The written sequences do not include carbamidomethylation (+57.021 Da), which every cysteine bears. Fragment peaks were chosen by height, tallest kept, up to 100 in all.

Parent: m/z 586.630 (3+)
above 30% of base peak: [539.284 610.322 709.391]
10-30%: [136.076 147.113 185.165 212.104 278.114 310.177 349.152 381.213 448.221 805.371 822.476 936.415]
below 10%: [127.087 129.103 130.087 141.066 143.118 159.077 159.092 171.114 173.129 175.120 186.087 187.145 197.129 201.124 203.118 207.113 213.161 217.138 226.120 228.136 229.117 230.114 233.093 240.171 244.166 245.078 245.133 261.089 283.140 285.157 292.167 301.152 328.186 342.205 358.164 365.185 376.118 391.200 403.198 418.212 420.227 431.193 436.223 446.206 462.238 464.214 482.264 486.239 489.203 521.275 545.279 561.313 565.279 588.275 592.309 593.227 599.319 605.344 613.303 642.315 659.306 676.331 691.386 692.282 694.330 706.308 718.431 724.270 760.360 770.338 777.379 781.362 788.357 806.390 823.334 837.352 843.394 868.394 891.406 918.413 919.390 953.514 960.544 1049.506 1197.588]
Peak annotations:
y1-H2O 129.103
y1-NH3 130.087
imm. Y 136.076
internal GT-H2O 141.066
internal AV-CO 143.118
y1 147.113
internal GT 159.077
internal AV 171.114
internal VI-CO 185.165
internal NA 186.087
internal ID-CO 201.124
internal AGT-H2O 212.104
internal VI 213.161
internal ML-CO 217.138
internal VAG 228.136
internal ID 229.117
internal AGT 230.114
internal DE 245.078
internal ML 245.133
b2-NH3 261.089
b2 278.114
internal NAV 285.157
y2-H2O 292.167
internal AGTA 301.152
y2 310.177
internal VID 328.186
b3 349.152
internal IDE 358.164
internal DEM 376.118
y3 381.213
a4 420.227
b4-NH3 431.193
b4 448.221
y4 482.264
internal IDEM 489.203
y5-H2O 521.275
y5 539.284
y6-H2O 592.309
y6 610.322
b6-NH3 659.306
b6 676.331
y7-H2O 691.386
y7 709.391
a7 777.379
b7-NH3 788.357
b7 805.371
y8 822.476
b8-H2O 918.413
b8-NH3 919.390
b8 936.415
y9 953.514
b9 1049.506
y11 1197.588
Best hit: YNAVIDEMLVAGTAYK
Assignment confidence: very high
Mods: none; Chemical formula: C79H124N18O25S; Calculated monoisotopic mass: 1756.8706 Da; Intensity explained: 81%; Backbone bonds with an ion: 14 of 15; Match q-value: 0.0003; Observed mass: 1756.868 Da

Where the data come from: Organism: Enterobacter cloacae. Sample details: strain: ATCC 23355; material: cell lysate; extract: streptavidin enrichment of click-labelled proteins. The proteins were cleaved with trypsin. The instrument used was Q Exactive Plus. Note that fragments of known charge are reported as if singly charged.